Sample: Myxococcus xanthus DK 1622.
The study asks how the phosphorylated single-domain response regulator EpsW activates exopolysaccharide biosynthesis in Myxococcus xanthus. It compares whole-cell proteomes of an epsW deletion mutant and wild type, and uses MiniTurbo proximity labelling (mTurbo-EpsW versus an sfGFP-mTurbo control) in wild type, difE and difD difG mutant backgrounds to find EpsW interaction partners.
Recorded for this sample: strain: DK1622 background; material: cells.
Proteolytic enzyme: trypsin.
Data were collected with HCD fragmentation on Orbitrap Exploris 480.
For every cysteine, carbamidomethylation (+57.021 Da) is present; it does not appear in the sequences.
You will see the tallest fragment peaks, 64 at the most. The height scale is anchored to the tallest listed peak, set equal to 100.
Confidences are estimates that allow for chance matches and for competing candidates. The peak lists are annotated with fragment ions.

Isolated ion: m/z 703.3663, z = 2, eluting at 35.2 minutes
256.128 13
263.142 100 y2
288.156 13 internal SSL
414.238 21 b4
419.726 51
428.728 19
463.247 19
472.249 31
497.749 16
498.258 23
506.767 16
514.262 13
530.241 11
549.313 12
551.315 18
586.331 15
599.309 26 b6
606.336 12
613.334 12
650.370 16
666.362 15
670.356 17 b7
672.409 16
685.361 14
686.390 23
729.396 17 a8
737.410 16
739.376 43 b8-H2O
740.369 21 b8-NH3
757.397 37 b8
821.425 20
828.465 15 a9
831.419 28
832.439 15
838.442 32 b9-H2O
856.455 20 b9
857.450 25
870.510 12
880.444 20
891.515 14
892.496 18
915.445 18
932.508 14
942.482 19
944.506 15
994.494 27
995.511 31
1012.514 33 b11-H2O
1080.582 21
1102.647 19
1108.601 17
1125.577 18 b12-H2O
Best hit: TALQNAASVSSLML, moderate
Measured neutral mass: 1404.718 Da